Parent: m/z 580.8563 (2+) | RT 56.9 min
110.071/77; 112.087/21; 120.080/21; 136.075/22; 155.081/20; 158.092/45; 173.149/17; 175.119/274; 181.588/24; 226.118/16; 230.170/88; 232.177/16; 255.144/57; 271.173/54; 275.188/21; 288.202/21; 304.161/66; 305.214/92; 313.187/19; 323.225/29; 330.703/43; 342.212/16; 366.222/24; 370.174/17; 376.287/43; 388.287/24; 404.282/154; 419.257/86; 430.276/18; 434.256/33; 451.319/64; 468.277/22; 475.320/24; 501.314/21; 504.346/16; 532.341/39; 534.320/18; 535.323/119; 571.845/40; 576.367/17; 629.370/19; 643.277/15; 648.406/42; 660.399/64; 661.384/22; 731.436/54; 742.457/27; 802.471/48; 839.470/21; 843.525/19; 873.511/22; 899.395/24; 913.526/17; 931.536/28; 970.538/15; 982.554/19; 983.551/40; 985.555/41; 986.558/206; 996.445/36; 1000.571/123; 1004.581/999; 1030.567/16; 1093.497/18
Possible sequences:
1. [+304.2071]-NLQAAALR: secure, 99%
PTMs: a TMTpro tag on the N-terminus
Elemental formula: C44[13C]7H90N14[15N]2O14
Share of listed intensity explained: 26%
Bond coverage: 7 of 7
Source protein: Testis-expressed protein 10 (Tex10, Q3URQ0)
Residues: 590-597
Organism: Mus musculus
Fragment assignments:
- imm(R-NH3), 112.087
- y1-NH3, 158.092
- y1, 175.119
- y2-NH3, 271.173
- y2, 288.202
- intact tag, 305.214
- int(LQA), 313.187
- y3-NH3, 342.212
- b1, 419.257
- y4, 430.276
- y5, 501.314
- a2, 504.346
- b2, 532.341
- precursor-H2O(2+), 571.845
- y6, 629.370
- b3, 660.399
- b4, 731.436
- y7, 742.457
- b5, 802.471
- b6, 873.511

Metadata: Sample species: Mus musculus. The sample: material: chondrocytes; extract: total protein (unenriched); fraction: 05. The enzyme used for digestion was trypsin. Tandem mass spectra were obtained on Orbitrap Fusion Lumos.